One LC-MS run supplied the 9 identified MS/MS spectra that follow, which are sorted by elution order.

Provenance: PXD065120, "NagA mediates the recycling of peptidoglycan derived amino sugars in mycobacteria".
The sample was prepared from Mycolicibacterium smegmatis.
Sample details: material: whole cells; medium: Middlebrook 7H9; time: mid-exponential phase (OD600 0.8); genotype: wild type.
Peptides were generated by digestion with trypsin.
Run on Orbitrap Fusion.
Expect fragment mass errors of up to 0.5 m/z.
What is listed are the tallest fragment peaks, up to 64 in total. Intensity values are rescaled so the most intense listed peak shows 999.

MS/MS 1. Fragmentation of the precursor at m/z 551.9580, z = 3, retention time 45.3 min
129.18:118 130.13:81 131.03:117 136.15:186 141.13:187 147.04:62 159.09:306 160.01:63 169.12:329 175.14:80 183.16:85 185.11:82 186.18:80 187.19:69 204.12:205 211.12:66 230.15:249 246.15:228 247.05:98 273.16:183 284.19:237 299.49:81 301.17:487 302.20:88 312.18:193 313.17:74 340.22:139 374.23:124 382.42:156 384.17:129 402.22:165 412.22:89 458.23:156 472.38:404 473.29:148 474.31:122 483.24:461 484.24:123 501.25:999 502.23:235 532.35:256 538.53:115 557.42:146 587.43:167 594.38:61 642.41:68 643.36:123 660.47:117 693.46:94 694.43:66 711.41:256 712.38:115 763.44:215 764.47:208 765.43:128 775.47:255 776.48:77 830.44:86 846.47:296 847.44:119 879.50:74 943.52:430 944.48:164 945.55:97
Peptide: HYTVPLPADQGTGLGK
Certainty: 99%
Bonds covered: 11 of 15
Peak assignments:
y1-18: 129.18
immonium Y: 136.15
y1: 147.04
y3^2: 159.09
y2: 204.12
a2: 273.16
b2: 301.17
y4: 374.23
b3-18: 384.17
b3: 402.22
y10^2: 472.38
b4-18: 483.24
b4-18 M+1: 484.24
b4: 501.25
b4 M+1: 502.23
y6: 532.35
y7-18: 642.41
y7-17: 643.36
y7 or b13-18^2: 660.47
b6: 711.41
b6 M+1: 712.38
y8: 775.47
y8 M+1: 776.48
y9: 846.47
y9 M+1: 847.44
b8: 879.50
y10: 943.52
y10 M+1: 944.48

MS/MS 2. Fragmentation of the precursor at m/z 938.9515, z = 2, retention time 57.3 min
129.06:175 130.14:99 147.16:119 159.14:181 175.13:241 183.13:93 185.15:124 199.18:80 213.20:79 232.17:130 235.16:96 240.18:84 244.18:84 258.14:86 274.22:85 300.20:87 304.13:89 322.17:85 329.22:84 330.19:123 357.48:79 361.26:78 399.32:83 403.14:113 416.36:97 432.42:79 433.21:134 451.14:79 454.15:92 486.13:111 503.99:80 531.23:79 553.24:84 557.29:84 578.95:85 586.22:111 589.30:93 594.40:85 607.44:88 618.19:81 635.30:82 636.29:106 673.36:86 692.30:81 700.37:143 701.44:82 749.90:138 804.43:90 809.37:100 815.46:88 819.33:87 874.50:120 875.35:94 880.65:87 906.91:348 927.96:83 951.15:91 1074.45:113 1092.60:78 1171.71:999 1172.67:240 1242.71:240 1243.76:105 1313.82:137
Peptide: SM(ox)SELAAPGTTPSLDEVR
Certainty: 99%
Bonds covered: 11 of 17
Peak assignments:
y1: 175.13
b2: 235.16
y2: 274.22
b3-18: 304.13
b3: 322.17
y3: 403.14
b4-18: 433.21
b4: 451.14
a6: 607.44
b6: 635.30
y6-18: 700.37
y6-18 M+1: 701.44
y7: 815.46
y10: 1074.45
y11: 1171.71
y11 M+1: 1172.67
y12: 1242.71
y12 M+1: 1243.76
y13: 1313.82

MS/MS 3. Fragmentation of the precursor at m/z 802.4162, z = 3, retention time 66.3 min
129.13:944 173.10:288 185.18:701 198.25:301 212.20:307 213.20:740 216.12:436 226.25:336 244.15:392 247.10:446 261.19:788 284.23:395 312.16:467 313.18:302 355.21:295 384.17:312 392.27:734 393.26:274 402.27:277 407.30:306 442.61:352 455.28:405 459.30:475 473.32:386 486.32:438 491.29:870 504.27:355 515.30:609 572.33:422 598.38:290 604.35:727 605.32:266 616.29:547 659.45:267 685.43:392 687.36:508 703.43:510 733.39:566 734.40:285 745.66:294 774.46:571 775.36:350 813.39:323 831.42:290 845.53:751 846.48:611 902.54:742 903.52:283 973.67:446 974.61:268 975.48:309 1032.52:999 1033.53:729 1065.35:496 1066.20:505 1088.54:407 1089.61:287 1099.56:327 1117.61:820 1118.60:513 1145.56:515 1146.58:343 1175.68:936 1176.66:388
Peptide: KDGTITAGSASQISDGAAAVIVMNK
Certainty: 99%
Bonds covered: 17 of 24
Peak assignments:
y1-18: 129.13
a2: 216.12
b2: 244.15
y2: 261.19
b4-18: 384.17
y3: 392.27
y3 M+1: 393.26
b4: 402.27
y4-18: 473.32
y4: 491.29
b5: 515.30
b6-18: 598.38
y5: 604.35
y5 M+1: 605.32
b6 or b13^2: 616.29
b14^2: 659.45
y6-18: 685.43
b7: 687.36
y6: 703.43
b16^2: 745.66
y7: 774.46
y7 M+1: 775.36
b9-18: 813.39
b9 or y17^2: 831.42
y8: 845.53
b10: 902.54
b10 M+1: 903.52
y10: 973.67
y10 M+1: 974.61
y11: 1088.54
y11 M+1: 1089.61
b12: 1117.61
b12 M+1: 1118.60
y12: 1175.68
y12 M+1: 1176.66

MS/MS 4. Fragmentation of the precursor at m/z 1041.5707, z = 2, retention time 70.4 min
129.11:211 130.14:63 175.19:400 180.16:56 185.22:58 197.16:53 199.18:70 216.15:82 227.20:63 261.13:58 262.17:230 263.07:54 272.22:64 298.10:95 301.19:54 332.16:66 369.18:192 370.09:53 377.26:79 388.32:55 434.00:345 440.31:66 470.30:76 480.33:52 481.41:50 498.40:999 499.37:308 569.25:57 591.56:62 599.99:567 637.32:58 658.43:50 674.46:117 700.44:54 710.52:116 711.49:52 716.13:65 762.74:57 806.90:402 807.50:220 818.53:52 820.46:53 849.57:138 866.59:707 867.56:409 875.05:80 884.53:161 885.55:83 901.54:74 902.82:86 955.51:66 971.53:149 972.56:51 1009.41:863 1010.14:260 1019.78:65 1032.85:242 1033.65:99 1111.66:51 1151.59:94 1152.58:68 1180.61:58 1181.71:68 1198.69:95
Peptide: LLKDWLDARPAEVGLTER
Certainty: 90%
Bonds covered: 7 of 17
Peak assignments:
y1: 175.19
a2: 199.18
b2: 227.20
b4: 470.30
y11^2: 599.99
y6: 674.46
y14^2: 806.90
b7-18: 866.59
b7-18 M+1: 867.56
b7: 884.53
b7 M+1: 885.55
b8: 955.51
y9: 971.53
y9 M+1: 972.56
precursor-18^2: 1032.85
b9: 1111.66
y11-17: 1181.71
y11: 1198.69

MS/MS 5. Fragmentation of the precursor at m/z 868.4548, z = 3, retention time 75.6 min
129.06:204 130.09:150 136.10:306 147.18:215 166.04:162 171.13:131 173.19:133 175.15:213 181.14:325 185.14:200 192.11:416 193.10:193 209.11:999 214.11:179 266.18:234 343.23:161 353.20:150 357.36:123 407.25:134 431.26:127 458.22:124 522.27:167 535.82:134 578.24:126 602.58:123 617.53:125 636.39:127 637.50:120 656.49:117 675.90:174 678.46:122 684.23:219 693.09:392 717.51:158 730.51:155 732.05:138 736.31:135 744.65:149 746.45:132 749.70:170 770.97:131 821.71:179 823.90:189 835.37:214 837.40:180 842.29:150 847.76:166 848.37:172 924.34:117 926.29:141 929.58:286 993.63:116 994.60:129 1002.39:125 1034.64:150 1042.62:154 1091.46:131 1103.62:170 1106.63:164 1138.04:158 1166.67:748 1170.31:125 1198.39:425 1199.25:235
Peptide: AHGSALFERGETQILGVTTLDM(ox)IK
Certainty: 99%
Bonds covered: 12 of 23
Peak assignments:
y1-18: 129.06
y1: 147.18
a2: 181.14
b2: 209.11
b3: 266.18
b4: 353.20
y3: 407.25
y4: 522.27
b11^2: 578.24
b13^2: 693.09
y6: 736.31
b14^2: 749.70
y7: 837.40
y9: 993.63
y10: 1106.63
y22^2: 1198.39

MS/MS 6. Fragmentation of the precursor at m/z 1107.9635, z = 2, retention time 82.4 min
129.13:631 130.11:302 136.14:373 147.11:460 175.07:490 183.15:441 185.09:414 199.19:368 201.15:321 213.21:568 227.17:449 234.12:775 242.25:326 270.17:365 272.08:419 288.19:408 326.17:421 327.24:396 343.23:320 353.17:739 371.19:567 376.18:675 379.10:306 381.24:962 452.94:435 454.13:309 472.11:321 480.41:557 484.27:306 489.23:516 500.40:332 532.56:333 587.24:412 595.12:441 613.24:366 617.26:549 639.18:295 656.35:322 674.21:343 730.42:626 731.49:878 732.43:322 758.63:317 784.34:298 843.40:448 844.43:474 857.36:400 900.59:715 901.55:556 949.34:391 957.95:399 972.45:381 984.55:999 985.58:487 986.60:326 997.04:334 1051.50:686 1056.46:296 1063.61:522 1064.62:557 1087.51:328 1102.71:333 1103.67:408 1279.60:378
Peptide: LPDGTESSPEDDDFDDVFSK
Certainty: 99%
Bonds covered: 11 of 19
Peak assignments:
y1-18: 129.13
y1: 147.11
a2: 183.15
y2: 234.12
b3: 326.17
y3: 381.24
y4: 480.41
b5: 484.27
b6: 613.24
y7: 857.36
y8: 972.45
y19^2: 1051.50
y9: 1087.51

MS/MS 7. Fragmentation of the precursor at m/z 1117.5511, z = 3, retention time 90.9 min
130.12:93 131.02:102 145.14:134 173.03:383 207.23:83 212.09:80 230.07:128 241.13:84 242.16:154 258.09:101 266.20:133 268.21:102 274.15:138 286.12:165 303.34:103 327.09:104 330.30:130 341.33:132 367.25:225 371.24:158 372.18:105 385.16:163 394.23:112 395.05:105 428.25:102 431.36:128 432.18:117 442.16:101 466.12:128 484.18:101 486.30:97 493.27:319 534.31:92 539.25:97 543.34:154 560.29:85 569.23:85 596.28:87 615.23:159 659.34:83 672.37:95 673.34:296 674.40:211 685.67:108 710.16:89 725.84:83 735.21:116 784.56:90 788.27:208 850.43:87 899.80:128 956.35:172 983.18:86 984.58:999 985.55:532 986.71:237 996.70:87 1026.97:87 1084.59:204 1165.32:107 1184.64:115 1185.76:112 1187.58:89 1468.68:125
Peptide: TALQEAGIDYDSADASFQPSVTVPVDLEGARK
Certainty: 90%
Bonds covered: 11 of 31
Peak assignments:
y1-17: 130.12
a2: 145.14
b2: 173.03
a3: 258.09
b3-18: 268.21
b3: 286.12
y2: 303.34
y4: 431.36
y9^2: 493.27
b5: 543.34
y5: 560.29
b6-18: 596.28
y6: 673.34
b8: 784.56
y7: 788.27
y9: 984.58
y9 M+1: 985.55
y11: 1184.64

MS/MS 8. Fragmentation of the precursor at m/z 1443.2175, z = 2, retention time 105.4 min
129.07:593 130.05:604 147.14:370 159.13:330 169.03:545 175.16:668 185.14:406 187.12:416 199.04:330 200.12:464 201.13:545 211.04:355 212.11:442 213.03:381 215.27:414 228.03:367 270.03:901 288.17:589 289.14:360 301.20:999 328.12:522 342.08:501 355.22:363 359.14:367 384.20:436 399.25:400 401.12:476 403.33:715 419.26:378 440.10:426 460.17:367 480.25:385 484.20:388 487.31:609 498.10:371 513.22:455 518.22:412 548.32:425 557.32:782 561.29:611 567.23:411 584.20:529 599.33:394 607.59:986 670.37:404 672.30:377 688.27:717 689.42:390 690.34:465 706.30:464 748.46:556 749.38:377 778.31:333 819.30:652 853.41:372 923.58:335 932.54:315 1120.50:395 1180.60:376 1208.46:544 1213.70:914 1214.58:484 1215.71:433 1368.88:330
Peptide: DTDAMTALLADDVVFTSPVAYKPYPGK
Certainty: 85%
Bonds covered: 8 of 26
Peak assignments:
y1-18: 129.07
y1: 147.14
b2-18: 199.04
y3: 301.20
y5: 561.29
b7-18: 688.27
y6: 689.42
b7: 706.30
b8: 819.30
y8: 923.58
b9: 932.54

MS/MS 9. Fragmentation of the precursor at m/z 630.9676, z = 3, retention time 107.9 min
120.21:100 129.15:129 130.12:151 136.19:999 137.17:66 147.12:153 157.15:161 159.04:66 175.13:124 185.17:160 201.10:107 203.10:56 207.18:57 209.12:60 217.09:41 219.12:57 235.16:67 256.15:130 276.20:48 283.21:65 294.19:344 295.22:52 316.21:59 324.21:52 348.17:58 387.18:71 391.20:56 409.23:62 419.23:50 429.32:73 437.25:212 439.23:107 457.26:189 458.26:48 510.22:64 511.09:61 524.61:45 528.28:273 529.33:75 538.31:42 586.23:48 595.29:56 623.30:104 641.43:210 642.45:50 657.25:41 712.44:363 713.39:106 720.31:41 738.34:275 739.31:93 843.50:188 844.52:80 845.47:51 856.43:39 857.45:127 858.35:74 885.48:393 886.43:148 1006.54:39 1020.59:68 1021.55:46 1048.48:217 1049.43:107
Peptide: DLAHWDFYMALAYFK
Certainty: 99%
Bonds covered: 11 of 14
Peak assignments:
immonium F: 120.21
y1-18: 129.15
y1-17: 130.12
immonium Y: 136.19
y1: 147.12
immonium W: 159.04
a2: 201.10
b4^2: 219.12
y2-18: 276.20
y2: 294.19
a4: 409.23
b4-18: 419.23
b4: 437.25
y3-18: 439.23
y3: 457.26
y3 M+1: 458.26
y4: 528.28
y4 M+1: 529.33
a5: 595.29
b5: 623.30
y5: 641.43
y5 M+1: 642.45
y6: 712.44
y6 M+1: 713.39
b6-18: 720.31
b6: 738.34
b6 M+1: 739.31
y7: 843.50
y7 M+1: 844.52
b7: 885.48
b7 M+1: 886.43
y8: 1006.54
b8: 1048.48
b8 M+1: 1049.43